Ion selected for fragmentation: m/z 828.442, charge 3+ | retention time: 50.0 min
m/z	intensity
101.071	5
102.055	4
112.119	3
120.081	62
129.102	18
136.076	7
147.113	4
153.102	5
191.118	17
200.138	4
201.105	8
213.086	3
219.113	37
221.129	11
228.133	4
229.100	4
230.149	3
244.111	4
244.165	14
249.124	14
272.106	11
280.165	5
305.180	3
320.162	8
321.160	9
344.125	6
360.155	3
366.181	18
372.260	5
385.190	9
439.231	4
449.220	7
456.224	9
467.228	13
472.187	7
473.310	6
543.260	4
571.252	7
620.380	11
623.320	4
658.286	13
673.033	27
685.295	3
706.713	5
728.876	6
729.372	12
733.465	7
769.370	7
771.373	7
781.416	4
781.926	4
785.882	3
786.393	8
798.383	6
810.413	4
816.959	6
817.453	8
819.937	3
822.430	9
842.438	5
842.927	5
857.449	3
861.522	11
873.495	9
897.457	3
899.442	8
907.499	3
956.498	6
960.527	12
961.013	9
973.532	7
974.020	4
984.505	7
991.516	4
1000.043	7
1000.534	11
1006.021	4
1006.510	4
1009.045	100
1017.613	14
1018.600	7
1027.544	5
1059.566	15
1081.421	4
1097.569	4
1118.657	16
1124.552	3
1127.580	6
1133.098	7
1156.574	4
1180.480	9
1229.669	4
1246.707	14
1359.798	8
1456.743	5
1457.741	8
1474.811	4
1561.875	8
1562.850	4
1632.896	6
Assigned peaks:
- y1, 147.113
- y2, 244.165
- y3, 372.260
- y4, 473.310
- y5, 620.380
- y6, 733.465
- y7, 861.522
- y9, 1017.613
- y10, 1118.657
- y11, 1246.707
- y12, 1359.798
- y13, 1474.811
- y14, 1561.875
- y15, 1632.896
- y15(2+), 816.959
- y16(2+), 873.495
- y17(2+), 960.527
- y18(2+), 1009.045
- y19(2+), 1059.566
- y19(3+), 706.713
- y20(2+), 1133.098
- b2, 219.113
- b3, 366.181
- b4, 467.228
- y1-H2O, 129.102
- y18-H2O(2+), 1000.043
- y18-NH3(2+), 1000.534
- b2-H2O, 201.105
- b4-H2O, 449.220
- a2, 191.118
- a4, 439.231
- prec-H2O(3+), 822.430
- VQ-CO internal, 200.138
- FT-CO internal, 221.129
- VQ internal, 228.133
- TK internal, 230.149
- PC(+71.04)-CO internal, 244.111
- FT internal, 249.124
- PC(+71.04) internal, 272.106
- AFT internal, 320.162
- PC(+71.04)L internal, 385.190
- PC(+71.04)LA internal, 456.224
- PC(+71.04)LAS internal, 543.260
- PC(+71.04)LASD internal, 658.286
- Imm-Q, 101.071
- Imm-F, 120.081
Potential peptides:
1. FAFTPC(+71.04)LASDIQTGVQLFTKPK 0.90
PTMs: propionamide on C6 | Formula: C115H179N27O32S | Theoretical neutral mass: 2482.2930 Da | Matched intensity: 66% | Species: Akkermansia muciniphila | Measured neutral mass: 2482.304 Da | Order not shown by the fragments: F1-A2, G14-V15

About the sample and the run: Sampled organism(s): Akkermansia muciniphila ATCC BAA-835. Sample details: strain: MucT (ATCC BAA-835); material: cells; medium: basal medium; treatment: vehicle control; time: 12 h. Peptides were produced with trypsin as the protease. Which instrument and fragmentation? Orbitrap Exploris 480 and HCD.